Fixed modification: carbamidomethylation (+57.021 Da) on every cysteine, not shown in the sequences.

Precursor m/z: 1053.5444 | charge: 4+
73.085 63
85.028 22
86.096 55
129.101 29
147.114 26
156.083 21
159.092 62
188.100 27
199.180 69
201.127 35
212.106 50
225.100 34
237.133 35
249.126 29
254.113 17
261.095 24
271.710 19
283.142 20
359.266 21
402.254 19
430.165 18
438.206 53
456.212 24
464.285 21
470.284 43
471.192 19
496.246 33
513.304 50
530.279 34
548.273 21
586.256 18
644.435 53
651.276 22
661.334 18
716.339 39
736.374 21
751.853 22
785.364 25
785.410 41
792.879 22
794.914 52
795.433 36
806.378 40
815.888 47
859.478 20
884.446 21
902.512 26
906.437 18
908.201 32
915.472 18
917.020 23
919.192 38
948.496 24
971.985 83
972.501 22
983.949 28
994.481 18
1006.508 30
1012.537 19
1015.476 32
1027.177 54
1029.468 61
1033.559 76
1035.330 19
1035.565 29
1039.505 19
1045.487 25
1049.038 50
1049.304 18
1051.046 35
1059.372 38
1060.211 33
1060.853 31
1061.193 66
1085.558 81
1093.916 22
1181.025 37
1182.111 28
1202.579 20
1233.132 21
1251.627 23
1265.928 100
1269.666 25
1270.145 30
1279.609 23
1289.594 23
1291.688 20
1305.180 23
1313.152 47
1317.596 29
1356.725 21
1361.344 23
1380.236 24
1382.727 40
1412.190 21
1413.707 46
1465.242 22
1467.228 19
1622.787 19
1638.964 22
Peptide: MERQELTNWEIAQTVLVALHSSSPTQEVMEEATLIVK (strong)
PTMs: none
Chemical formula: C183H300N48O61S2
Precursor error: +4.6 ppm
Intensity explained: 31%
Bond coverage: 12 of 36
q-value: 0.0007
Neutral mass: 4210.148 Da
Residues whose order the peaks leave open: M1-E2, R3-E10, I11-Q13, T14-L16, A18-H20, S21-E27, A32-L34, I35-V36
Annotation: 86.096 -> imm. L/I | 129.101 -> y1-H2O+ | 147.114 -> y1+ | 159.092 -> imm. W | 261.095 -> b2+ | 359.266 -> y3+ | 456.212 -> internal PTQE | 586.256 -> b9-NH3++ | 644.435 -> y6+ | 785.410 -> y14-H2O++ | 806.378 -> b13-H2O++ | 902.512 -> y8+ | 906.437 -> b15-H2O++ | 971.985 -> b16++ | 1012.537 -> b17-H2O++ | 1027.177 -> b27+++ | 1033.559 -> y9+ | 1049.038 -> prec-H2O++++ | 1049.304 -> prec-NH3++++ | 1060.211 -> b28+++ | 1085.558 -> y20++ | 1182.111 -> b20++ | 1289.594 -> a10+ | 1291.688 -> y24++ | 1317.596 -> b10+ | 1382.727 -> y26-NH3++ | 1467.228 -> b26-NH3++

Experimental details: Enzyme: trypsin. Method used for fragmentation: CID.